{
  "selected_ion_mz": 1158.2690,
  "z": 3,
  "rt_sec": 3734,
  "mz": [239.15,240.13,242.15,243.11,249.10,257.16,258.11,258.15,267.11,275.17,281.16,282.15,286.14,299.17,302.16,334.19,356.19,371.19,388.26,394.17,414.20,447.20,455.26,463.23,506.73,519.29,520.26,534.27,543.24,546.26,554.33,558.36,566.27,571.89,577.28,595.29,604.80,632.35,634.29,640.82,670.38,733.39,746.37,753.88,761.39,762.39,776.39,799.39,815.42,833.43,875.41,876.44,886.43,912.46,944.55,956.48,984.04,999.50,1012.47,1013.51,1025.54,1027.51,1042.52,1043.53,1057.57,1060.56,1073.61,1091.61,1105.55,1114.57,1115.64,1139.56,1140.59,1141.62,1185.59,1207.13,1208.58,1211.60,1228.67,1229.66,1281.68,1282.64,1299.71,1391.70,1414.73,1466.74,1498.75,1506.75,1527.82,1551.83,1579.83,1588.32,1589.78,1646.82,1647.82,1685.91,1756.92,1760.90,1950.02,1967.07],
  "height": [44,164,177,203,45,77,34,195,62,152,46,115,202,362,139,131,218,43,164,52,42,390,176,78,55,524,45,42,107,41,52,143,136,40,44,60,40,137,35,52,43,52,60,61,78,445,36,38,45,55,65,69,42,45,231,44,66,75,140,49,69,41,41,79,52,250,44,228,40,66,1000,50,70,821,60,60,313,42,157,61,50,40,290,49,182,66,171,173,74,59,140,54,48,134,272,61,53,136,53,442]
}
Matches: {"NLAPVHEGGGKPPHDPLASAIDAHFGSLEGLIQK": "confident, 99%"}
Mods: none
Formula: C155H242N44O47
Theoretical neutral mass: 3471.7899 Da
Matched intensity: 39%
Cleavages seen: 17 of 33
Neutral mass: 3471.785 Da
Stretches of unproven order: N1-A3, P4-H6, G8-K11, P12-H14, P16-L17, S19-A20, G26-E29, G30-L31, Q33-K34
Fragment annotation: 275.17 [y2], 388.26 [y3], 558.36 [y5], 944.55 [y9], 1091.61 [y10], 1228.67 [y11], 1299.71 [y12], 1414.73 [y13], 1527.82 [y14], 1685.91 [y16], 1756.92 [y17], 1967.07 [y19], 984.04 [y19++], 1207.13 [y23++], 299.17 [b3], 632.35 [b6], 761.39 [b7], 1060.56 [b11], 1391.70 [b14], 1506.75 [b15], 753.88 [b15++], 257.16 [y2-H2O], 258.15 [y2-NH3], 670.38 [y6-NH3], 1073.61 [y10-H2O], 1281.68 [y12-H2O], 1950.02 [y19-NH3], 281.16 [b3-H2O], 282.15 [b3-NH3], 1043.53 [b11-NH3], 1140.59 [b12-NH3], 1114.57 [b23-NH3++], 334.19 [int PVH], 371.19 [int AIDA], 447.20 [int PPHD], 463.23 [int PVHE], 520.26 [int PVHEG], 577.28 [int PVHEGG]

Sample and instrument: Sample from Arabidopsis thaliana. Conditions of this sample: strain: Col-0; genotype: wild type; extract: heat-stable protein fraction. Digestion protease: trypsin. The instrument in this experiment was Q Exactive HF; ions were fragmented by HCD.